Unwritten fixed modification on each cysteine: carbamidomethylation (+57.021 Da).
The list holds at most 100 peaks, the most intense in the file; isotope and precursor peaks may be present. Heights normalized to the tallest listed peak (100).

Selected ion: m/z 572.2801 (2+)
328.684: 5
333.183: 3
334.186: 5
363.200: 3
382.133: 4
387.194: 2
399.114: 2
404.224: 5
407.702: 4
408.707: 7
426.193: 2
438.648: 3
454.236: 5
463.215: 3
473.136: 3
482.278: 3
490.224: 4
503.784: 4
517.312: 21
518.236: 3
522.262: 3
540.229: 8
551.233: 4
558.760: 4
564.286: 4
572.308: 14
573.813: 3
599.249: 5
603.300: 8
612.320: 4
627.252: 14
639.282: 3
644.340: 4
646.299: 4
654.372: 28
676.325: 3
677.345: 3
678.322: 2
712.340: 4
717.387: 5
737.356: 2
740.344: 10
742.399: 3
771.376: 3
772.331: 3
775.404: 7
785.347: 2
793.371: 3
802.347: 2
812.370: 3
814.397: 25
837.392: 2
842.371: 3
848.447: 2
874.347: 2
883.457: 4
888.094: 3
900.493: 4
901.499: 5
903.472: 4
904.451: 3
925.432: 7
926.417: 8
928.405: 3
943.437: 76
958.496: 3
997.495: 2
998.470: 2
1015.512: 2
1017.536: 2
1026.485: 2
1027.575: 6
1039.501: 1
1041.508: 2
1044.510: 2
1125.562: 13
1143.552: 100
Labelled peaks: 333.183 = y3, 387.194 = y4-NH3, 404.224 = y4, 407.702 = y7²⁺, 463.215 = y8-H2O²⁺, 517.312 = y5, 627.252 = b5, 654.372 = y6, 712.340 = a6, 740.344 = b6, 793.371 = b7-H2O, 814.397 = y7, 925.432 = y8-H2O, 926.417 = y8-NH3, 943.437 = y8, 1143.552 = precursor
Proposed peptide: TVECHIAGTR (99%)
Elemental formula: C46H78N16O16S
Calculated mass: 1142.5502 Da
Protein: Sodium/potassium-transporting ATPase subunit beta-3 (Atp1b3, P97370)
Protein positions: 246-255
Residues the ladder does not order: T1-V2, G8-R10

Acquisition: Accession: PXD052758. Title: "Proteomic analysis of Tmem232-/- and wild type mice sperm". Material from Mus musculus was analysed. The study asks how loss of the transmembrane protein TMEM232 causes immotile, malformed sperm and male infertility in mice. Sperm from caudal epididymides of three Tmem232 knockout and three wild-type adult mice were compared by TMT-labelled quantitative proteomics. Recorded for this sample: material: sperm from caudal epididymis; time: 8 weeks old; multiplexed genotypes: Tmem232 knockout and wild type. Protease used: trypsin. Recorded on timsTOF Pro. The peak lists were processed by MaxQuant, which moves fragments of known charge to their 1+ m/z.